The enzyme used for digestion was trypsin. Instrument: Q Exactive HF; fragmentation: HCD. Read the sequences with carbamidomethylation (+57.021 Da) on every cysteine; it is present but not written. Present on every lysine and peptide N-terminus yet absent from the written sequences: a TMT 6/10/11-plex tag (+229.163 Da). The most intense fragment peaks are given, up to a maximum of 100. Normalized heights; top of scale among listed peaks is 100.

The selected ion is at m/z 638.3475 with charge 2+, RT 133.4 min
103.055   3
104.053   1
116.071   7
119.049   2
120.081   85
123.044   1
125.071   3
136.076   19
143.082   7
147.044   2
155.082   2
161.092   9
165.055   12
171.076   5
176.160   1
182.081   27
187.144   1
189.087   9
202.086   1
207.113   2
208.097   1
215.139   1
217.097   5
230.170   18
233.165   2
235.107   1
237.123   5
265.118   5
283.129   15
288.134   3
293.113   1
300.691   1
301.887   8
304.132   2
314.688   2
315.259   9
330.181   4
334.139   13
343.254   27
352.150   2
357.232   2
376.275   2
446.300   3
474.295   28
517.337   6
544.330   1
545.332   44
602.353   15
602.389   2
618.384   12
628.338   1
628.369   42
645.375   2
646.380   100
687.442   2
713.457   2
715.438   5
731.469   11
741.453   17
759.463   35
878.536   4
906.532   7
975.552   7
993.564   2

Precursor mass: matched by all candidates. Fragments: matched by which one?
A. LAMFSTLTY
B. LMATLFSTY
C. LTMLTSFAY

LMATLFSTY (B). The b and y ion matches total 5 for A, 9 for B and 2 for C.

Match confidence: confident, 99%
Interpreted peaks:
- imm. M, 104.053
- imm. F, 120.081
- imm. Y, 136.076
- internal ST-CO, 161.092
- internal ST-H2O, 171.076
- y(1), 182.081
- internal TL-CO, 187.144
- internal ST, 189.087
- internal FS-CO, 207.113
- internal TL, 215.139
- internal FS-H2O, 217.097
- whole tag, 230.170
- internal FS, 235.107
- y(2)-H2O, 265.118
- y(2), 283.129
- internal MAT, 304.132
- a(1), 315.259
- b(1), 343.254
- y(3)-H2O, 352.150
- a(2), 446.300
- b(2), 474.295
- a(3), 517.337
- b(3), 545.332
- a(4), 618.384
- b(4)-H2O, 628.369
- b(4), 646.380
- a(5), 731.469
- b(5)-H2O, 741.453
- b(5), 759.463
- a(6), 878.536
- b(6), 906.532
- b(7)-H2O, 975.552
- b(7), 993.564